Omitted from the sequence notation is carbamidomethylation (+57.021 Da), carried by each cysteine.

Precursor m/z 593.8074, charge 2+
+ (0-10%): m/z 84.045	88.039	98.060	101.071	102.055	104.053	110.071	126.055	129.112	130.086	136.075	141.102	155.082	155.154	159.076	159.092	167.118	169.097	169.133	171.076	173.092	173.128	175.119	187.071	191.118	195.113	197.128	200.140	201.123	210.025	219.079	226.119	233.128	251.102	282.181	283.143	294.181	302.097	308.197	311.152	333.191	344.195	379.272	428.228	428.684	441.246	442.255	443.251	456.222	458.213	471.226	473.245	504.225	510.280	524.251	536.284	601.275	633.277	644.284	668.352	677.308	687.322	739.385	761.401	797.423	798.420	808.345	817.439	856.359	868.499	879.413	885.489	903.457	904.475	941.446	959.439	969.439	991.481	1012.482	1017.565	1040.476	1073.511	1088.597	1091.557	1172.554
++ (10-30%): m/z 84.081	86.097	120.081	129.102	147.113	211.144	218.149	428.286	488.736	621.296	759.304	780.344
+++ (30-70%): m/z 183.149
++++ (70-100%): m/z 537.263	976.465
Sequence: LPPVFCPNSR
Probability correct: 99%
Modifications: only the fixed ones
Formula: C53H83N15O14S
Monoisotopic mass: 1185.5965 Da
Precursor mass error: +3.2 ppm
Share of listed intensity explained: 55%
Source protein: G patch domain-containing protein 1 (Gpatch1, Q9DBM1)
Position in protein: 832-841
Protein's organism: Mus musculus
Fragment assignments: 175.119 is y1 | 473.245 is y4 | 633.277 is y5 | 780.344 is y6 | 879.413 is y7 | 976.465 is y8 | 488.736 is y8(2+) | 1073.511 is y9 | 537.263 is y9(2+) | 211.144 is b2 | 308.197 is b3 | 1012.482 is b9 | 456.222 is y4-17 | 959.439 is y8-17 | 183.149 is a2 | 167.118 is internal PP-28 | 169.133 is internal PV-28 | 195.113 is internal PP | 197.128 is internal PV | 294.181 is internal PPV | 344.195 is internal PVF | 441.246 is internal PPVF | 504.225 is internal PVFC | 601.275 is internal PPVFC | 86.097 is immonium L/I | 120.081 is immonium F | 129.112 is immonium R | 442.255 is internal PPVF iso1

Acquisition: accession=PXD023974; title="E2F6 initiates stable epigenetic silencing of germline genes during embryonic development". The sample derives from Mus musculus. The study asks how the transcription factor E2F6, a PRC1.6 subunit, targets DNA methylation silencing to germline genes in early mouse embryonic development. For the proteomics part, anti-HA immunoprecipitations from nuclear extracts of mouse embryonic stem cells stably expressing 3xHA-E2F6 were compared with immunoprecipitations from untransfected control cells to identify E2F6 interaction partners. Sample conditions: strain: E14TG2a embryonic stem cells; material: nuclear extract; genotype: control (no tagged E2F6); treatment: anti-HA immunoprecipitation. Recorded on Q Exactive Plus.